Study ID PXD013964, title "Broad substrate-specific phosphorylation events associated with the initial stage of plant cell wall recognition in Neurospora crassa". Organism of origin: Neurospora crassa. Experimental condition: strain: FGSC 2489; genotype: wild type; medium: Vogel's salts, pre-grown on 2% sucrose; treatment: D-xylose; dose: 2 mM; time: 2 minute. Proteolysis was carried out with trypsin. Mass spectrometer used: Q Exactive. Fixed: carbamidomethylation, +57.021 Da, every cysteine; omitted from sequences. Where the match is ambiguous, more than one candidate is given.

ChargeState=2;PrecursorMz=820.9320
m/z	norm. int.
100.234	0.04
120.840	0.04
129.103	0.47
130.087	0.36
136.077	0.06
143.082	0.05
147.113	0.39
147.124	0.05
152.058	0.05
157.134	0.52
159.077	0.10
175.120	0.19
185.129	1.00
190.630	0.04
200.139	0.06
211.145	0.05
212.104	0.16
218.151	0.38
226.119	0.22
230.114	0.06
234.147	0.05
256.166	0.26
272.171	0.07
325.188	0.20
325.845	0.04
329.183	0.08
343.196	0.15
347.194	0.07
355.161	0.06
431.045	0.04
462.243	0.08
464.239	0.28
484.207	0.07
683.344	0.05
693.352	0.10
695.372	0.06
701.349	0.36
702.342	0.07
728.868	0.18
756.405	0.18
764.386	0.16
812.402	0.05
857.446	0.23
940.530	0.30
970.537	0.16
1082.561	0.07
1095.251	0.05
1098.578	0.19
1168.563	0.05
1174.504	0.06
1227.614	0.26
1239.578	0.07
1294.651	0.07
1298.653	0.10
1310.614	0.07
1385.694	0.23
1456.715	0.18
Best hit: LAASAEQLRPQEEAK, confident
Molecular formula: C69H117N21O25 | Cleavages seen: 12 of 14 | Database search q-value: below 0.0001 | Species: Neurospora crassa | Order not shown by the fragments: P10-E12
Annotation:
| m/z | ion |
|---|---|
| 185.13 | b2 |
| 157.13 | a2 |
| 129.10 | y1-H2O |
| 147.11 | y1 |
| 218.15 | y2 |
| 130.09 | y1-NH3 |
| 701.35 | y6 |
| 940.53 | b9 |
| 256.17 | b3 |
| 1227.61 | y10 |
| 857.45 | y7 |
| 1385.69 | y12 |
| 226.12 | internal PQ |
| 325.19 | b4-H2O |
| 1098.58 | y9 |
| 728.87 | y13^2 |
| 1456.72 | y13 |
| 764.39 | y14^2 |
| 970.54 | y8 |
| 212.10 | internal AAS-H2O |
| 343.20 | b4 |
| 1298.65 | y11 |
| 693.35 | y12^2 |
| 159.08 | internal AS |
| 329.18 | y3-H2O |
| 462.24 | b9-NH3^2 |
| 1294.65 | b12 |
| 347.19 | y3 |
| 200.14 | y2-H2O |
| 355.16 | internal PQE |
| 230.11 | internal AAS |
| 683.34 | y6-H2O |
| 143.08 | internal AA |